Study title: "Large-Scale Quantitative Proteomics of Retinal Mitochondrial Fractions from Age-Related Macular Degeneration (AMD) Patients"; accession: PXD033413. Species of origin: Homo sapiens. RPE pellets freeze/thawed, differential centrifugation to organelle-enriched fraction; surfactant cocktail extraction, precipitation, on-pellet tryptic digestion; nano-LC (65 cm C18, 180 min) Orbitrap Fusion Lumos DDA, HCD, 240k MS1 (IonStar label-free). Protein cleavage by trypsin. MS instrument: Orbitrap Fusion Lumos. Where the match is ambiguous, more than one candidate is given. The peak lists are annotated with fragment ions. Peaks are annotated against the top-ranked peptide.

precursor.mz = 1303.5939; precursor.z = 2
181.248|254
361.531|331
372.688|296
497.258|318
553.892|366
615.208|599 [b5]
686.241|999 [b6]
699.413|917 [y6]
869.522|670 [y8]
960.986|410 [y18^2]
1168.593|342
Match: [Gln->pyro-Glu]-QDMEQAMTSSEMANSLGLPALKDR
Certainty: tentative
Alternative assignments: none in contention
Observed mass: 2605.173 Da